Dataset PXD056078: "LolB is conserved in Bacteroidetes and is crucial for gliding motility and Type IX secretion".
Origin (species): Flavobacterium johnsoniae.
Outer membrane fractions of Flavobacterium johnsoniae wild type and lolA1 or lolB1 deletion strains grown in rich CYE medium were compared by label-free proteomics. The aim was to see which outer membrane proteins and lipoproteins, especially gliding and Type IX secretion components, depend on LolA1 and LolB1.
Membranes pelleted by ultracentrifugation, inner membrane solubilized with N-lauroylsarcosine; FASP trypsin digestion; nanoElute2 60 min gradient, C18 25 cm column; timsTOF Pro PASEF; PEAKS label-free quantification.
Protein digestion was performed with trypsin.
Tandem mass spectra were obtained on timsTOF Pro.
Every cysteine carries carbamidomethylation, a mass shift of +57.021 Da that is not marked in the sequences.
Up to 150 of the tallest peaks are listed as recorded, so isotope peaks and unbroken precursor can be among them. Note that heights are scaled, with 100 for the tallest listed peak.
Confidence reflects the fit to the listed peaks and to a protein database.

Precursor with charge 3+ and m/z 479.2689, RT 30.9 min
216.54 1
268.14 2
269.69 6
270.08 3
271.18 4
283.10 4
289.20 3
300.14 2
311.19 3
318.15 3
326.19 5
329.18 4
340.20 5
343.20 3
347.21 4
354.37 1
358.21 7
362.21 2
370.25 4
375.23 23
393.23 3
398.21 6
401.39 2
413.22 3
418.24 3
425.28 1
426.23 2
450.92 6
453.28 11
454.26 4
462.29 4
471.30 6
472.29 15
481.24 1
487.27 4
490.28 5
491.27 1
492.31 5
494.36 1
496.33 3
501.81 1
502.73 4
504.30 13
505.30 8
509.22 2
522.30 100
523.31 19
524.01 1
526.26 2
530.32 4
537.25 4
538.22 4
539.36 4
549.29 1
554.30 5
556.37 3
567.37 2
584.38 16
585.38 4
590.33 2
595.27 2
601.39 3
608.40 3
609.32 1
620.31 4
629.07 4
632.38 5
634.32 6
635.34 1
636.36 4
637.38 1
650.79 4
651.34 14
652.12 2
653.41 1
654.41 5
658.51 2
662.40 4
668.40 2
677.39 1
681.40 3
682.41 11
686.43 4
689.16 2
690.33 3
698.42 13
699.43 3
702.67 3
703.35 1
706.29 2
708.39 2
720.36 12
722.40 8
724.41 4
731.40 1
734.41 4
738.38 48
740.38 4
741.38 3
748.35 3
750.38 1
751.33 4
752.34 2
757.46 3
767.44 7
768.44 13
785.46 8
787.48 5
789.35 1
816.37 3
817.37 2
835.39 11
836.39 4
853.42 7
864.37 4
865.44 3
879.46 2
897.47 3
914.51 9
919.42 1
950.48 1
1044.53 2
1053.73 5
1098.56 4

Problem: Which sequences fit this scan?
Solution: KIQTLNSEFSIR
Estimated confidence: 99%

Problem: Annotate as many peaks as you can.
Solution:
  375.23 y3
  522.30 y4
  651.34 y5
  738.38 y6
  370.25 b3
  471.30 b4
  584.38 b5
  698.42 b6
  785.46 b7
  393.23 b7++
  914.51 b8
  271.18 y2-NH3
  358.21 y3-NH3
  504.30 y4-H2O
  634.32 y5-NH3
  720.36 y6-H2O
  835.39 y7-NH3
  453.28 b4-H2O
  681.40 b6-NH3
  767.44 b7-H2O
  768.44 b7-NH3
  897.47 b8-NH3
  1044.53 b9-NH3
  757.46 a7
  505.30 y4-H2O M+1
  523.31 y4 M+1
  585.38 b5 M+1
  836.39 y7-NH3 M+1

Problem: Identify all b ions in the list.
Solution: b3, b4, b5, b6, b7 and b8.

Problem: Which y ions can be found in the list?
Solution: y3, y4, y5 and y6.

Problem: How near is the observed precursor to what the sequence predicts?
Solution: Taking 479.2683 as the calculated m/z, the error equals +1.2 ppm.

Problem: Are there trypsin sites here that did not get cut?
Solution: Cleavage was missed after K1, for a total of 1.